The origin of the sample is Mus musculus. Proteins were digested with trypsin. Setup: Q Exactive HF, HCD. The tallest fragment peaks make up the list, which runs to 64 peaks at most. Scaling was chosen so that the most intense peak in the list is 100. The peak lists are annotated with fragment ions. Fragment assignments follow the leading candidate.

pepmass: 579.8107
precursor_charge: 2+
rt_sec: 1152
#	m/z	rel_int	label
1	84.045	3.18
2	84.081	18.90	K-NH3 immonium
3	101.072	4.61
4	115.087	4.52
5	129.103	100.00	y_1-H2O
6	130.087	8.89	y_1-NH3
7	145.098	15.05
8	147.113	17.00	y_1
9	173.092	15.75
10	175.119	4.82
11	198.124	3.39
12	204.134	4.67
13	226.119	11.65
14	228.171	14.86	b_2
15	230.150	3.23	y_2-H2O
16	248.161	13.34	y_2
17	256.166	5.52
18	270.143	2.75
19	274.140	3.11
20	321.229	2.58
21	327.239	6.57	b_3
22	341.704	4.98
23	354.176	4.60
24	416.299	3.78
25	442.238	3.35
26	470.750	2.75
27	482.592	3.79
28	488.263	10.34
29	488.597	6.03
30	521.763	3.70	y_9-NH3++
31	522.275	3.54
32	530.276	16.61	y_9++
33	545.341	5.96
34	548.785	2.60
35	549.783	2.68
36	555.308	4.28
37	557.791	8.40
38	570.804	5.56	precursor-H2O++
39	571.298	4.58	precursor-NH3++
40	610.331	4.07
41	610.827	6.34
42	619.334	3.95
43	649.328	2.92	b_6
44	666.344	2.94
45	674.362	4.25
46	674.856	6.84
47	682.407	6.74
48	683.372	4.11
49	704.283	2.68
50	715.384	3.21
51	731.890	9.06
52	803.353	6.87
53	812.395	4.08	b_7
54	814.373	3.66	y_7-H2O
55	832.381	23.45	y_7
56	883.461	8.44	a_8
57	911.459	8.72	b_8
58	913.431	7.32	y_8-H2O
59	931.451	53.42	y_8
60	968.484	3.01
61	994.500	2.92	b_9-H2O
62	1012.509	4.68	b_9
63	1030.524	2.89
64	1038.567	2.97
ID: VKVGNEYVTK with a sodium ion in place of a proton (+21.982 Da); the site is not settled - fairly confident, 90%
Observed mass: 1157.607 Da